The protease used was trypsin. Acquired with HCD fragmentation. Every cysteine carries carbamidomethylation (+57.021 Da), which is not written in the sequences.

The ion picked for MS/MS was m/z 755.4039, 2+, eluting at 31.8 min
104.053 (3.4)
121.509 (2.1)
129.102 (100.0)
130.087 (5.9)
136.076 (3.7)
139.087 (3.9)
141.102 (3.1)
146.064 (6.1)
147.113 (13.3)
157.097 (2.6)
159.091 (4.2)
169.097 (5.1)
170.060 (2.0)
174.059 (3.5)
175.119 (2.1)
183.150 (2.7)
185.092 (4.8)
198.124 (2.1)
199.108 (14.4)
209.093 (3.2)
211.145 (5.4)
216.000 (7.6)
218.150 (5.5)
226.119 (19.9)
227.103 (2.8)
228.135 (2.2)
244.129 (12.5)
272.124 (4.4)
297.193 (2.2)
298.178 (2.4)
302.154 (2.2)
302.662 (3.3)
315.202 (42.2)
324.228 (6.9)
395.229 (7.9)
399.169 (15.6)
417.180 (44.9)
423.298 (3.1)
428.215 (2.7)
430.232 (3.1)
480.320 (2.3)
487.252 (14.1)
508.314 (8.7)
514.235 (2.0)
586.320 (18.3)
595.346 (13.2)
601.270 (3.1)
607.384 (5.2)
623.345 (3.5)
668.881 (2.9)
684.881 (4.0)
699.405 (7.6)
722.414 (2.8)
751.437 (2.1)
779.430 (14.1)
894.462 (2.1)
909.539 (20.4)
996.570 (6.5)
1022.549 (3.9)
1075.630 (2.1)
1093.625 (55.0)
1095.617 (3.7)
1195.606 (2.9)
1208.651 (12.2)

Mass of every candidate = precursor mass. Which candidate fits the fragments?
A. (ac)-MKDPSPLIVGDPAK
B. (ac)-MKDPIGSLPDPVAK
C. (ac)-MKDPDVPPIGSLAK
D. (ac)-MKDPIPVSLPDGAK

A, which is (ac)-MKDPSPLIVGDPAK. A count of matched b and y ions gives 18 for A, 10 for B, 10 for C and 11 for D.

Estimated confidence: 99%
Peak labels:
* 104.053 = imm(M)
* 129.102 = y1-H2O
* 130.087 = y1-NH3
* 141.102 = internal PA-CO
* 146.064 = a1
* 147.113 = y1
* 157.097 = internal VG
* 169.097 = internal PA
* 174.059 = b1
* 183.150 = internal PL-CO
* 185.092 = internal PS
* 211.145 = internal PL
* 218.150 = y2
* 244.129 = internal KD
* 272.124 = internal VGD
* 297.193 = y3-H2O
* 298.178 = y3-NH3
* 302.154 = b2
* 315.202 = y3
* 324.228 = internal PLI
* 395.229 = internal PSPL
* 399.169 = b3-H2O
* 417.180 = b3
* 423.298 = internal PLIV
* 428.215 = internal KDPS
* 430.232 = y4
* 480.320 = internal PLIVG
* 487.252 = y5
* 508.314 = internal PSPLI
* 514.235 = b4
* 586.320 = y6
* 595.346 = internal PLIVGD
* 601.270 = b5
* 607.384 = internal PSPLIV
* 668.881 = y13^2+
* 699.405 = y7
* 909.539 = y9
* 996.570 = y10
* 1093.625 = y11
* 1195.606 = b11
* 1208.651 = y12